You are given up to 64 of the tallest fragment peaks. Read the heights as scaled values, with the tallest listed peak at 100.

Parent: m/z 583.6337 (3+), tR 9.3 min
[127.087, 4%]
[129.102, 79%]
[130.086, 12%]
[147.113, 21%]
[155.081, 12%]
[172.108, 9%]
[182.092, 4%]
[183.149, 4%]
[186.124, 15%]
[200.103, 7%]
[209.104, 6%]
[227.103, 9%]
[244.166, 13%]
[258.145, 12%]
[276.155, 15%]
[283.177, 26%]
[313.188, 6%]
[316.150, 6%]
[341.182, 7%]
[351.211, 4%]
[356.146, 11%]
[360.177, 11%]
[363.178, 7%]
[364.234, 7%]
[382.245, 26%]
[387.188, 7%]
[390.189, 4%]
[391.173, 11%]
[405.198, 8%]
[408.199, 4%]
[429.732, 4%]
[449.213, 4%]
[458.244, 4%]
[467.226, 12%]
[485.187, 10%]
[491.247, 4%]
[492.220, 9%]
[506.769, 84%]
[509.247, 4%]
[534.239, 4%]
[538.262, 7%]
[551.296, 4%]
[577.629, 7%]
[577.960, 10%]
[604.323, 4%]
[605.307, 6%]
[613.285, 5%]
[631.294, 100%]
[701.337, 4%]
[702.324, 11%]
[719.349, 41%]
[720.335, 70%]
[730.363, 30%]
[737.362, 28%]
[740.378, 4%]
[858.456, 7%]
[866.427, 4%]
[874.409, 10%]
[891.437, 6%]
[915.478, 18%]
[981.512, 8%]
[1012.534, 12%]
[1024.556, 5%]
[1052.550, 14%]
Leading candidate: QAAHTLDPGKVPEEEK [confident, 99%]
Modifications: none
Theoretical neutral mass: 1747.8741 Da
Error: +3.0 ppm
Explained intensity: 87%
Bond coverage: 12 of 15
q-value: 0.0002
Order taken from the database: Q1-A2, A3-H4, L6-D7
Ion assignments: 147.113 y1; 276.155 y2; 405.198 y3; 534.239 y4; 631.294 y5; 316.150 y5++; 730.363 y6; 858.456 y7; 429.732 y7++; 915.478 y8; 458.244 y8++; 1012.534 y9; 506.769 y9++; 200.103 b2; 408.199 b4; 509.247 b5; 737.362 b7; 891.437 b9; 129.102 y1-H2O; 130.086 y1-NH3; 258.145 y2-H2O; 387.188 y3-H2O; 613.285 y5-H2O; 182.092 b2-H2O; 390.189 b4-H2O; 391.173 b4-NH3; 492.220 b5-NH3; 604.323 b6-H2O; 605.307 b6-NH3; 719.349 b7-H2O; 720.335 b7-NH3; 360.177 b7-H2O++; 874.409 b9-NH3; 172.108 a2; 577.629 parent-H2O+++; 577.960 parent-NH3+++; 127.087 int. PG-CO; 155.081 int. PG; 186.124 int. GK; 209.104 int. AH; 227.103 int. PE; 283.177 int. PGK; 356.146 int. PEE; 382.245 int. PGKV; 467.226 int. HTLD; 485.187 int. PEEE

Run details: Conditions of this sample: strain: H9c2. The proteins were cleaved with trypsin. The technique used to fragment the peptides was HCD.